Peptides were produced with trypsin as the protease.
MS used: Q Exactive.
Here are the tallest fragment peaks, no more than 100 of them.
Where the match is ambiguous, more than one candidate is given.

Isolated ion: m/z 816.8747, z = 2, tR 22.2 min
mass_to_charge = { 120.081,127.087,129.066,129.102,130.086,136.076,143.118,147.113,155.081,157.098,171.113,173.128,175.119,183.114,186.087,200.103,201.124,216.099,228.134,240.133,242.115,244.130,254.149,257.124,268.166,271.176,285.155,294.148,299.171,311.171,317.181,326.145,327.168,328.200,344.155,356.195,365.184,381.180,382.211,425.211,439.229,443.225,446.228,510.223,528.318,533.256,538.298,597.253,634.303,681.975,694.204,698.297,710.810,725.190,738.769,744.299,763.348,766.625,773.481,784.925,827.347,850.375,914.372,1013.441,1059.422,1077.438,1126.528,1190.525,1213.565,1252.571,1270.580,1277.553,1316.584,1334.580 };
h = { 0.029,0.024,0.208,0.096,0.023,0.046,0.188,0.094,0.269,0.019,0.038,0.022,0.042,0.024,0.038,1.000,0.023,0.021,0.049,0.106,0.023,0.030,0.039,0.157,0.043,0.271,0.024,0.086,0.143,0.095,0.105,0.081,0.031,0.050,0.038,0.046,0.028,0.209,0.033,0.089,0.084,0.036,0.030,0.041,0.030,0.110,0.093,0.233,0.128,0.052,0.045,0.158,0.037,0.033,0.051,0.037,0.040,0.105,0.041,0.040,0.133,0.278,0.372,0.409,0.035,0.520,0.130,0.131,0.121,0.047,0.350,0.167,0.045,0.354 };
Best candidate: GAAVGSLYSETSESM[Oxidation]K [confident]
PTMs: oxidation on M15
Chemical formula: C67H109N17O28S
Precursor error: -0.0 ppm
Matched intensity: 80%
Bonds covered: 14 of 15
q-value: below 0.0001
Interpreted peaks: 129.066: b2 | 129.102: y1-H2O | 130.086: y1-NH3 | 136.076: Y immonium | 143.118: int(AV-CO) | 147.113: y1 | 157.098: int(VG) | 171.113: int(AV) | 173.128: int(SL-CO) | 183.114: int(SL-H2O) | 200.103: b3 | 201.124: int(SL) | 228.134: int(AVG) | 244.130: int(VGS) | 271.176: a4 | 294.148: y2 | 299.171: b4 | 317.181: y3-CH4SO | 328.200: a5 | 356.195: b5 | 381.180: y3 | 425.211: b6-H2O | 443.225: b6 | 446.228: y4-CH4SO | 510.223: y4 | 533.256: y5-CH4SO | 538.298: b7-H2O | 597.253: y5 | 634.303: y6-CH4SO | 698.297: y6 | 763.348: y7-CH4SO | 827.347: y7 | 850.375: y8-CH4SO | 914.372: y8 | 1013.441: y9-CH4SO | 1059.422: y9-H2O | 1077.438: y9 | 1126.528: y10-CH4SO | 1190.525: y10 | 1213.565: y11-CH4SO | 1252.571: b13 | 1270.580: y12-CH4SO | 1277.553: y11 | 1334.580: y12